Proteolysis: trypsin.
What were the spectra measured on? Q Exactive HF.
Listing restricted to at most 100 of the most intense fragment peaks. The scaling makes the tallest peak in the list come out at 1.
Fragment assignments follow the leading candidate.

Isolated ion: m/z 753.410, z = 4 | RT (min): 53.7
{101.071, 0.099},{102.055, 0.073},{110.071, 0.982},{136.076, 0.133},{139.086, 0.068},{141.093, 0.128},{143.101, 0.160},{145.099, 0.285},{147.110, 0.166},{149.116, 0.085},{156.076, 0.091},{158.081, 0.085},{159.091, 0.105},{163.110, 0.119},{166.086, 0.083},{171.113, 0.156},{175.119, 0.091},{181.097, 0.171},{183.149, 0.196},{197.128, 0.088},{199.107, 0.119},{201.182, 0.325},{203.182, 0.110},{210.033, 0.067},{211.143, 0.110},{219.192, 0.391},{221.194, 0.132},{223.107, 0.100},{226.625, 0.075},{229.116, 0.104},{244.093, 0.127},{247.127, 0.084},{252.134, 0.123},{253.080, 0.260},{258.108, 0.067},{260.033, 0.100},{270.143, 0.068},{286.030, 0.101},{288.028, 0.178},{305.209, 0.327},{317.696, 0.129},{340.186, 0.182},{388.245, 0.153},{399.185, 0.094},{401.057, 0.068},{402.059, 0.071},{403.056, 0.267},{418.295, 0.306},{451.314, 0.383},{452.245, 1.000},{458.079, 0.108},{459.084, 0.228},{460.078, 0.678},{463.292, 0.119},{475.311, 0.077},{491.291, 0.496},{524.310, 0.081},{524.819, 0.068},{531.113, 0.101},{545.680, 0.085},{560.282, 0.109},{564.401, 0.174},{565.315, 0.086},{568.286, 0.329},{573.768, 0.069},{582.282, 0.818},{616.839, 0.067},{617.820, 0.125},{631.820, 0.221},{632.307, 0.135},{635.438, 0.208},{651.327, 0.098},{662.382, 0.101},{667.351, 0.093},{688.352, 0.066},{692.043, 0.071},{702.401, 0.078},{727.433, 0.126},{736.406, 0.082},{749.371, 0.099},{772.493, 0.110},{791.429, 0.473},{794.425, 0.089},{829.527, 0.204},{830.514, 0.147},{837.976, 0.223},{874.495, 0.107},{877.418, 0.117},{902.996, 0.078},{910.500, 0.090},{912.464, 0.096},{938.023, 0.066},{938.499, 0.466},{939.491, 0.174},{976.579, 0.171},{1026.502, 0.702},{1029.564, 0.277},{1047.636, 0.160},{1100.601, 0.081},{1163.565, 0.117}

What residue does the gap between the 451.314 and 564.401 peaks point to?
The gap is 113.087, which matches leucine or isoleucine (L/I), residue mass 113.084.

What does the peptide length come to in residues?
22 residues long.

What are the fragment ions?
451.314 (y1); 564.401 (y2); 635.438 (y3); 772.493 (y4); 829.527 (y5); 976.579 (y6); 1047.636 (y7); 524.310 (y7 2+); 702.401 (y10 2+); 837.976 (y13 2+); 938.023 (y15 2+); 452.245 (b1); 662.382 (b3); 791.429 (b4); 938.499 (b5); 727.433 (b4-CH4SO); 874.495 (b5-CH4SO); 910.500 (a5); 252.134 (internal PTA-H2O); 258.108 (internal AEG); 270.143 (internal PTA); 340.186 (internal PLE); 399.185 (internal PTAE); 101.071 (immonium Q); 102.055 (immonium E); 110.071 (immonium H)

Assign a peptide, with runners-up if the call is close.
#1 [iTRAQ8plex]-M[Oxidation]PLEFPTAEGLTDQLAFGHALK[iTRAQ8plex]: 0.99

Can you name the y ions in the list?
y1, y2, y3, y4, y5, y6, y7, y10, y13 and y15.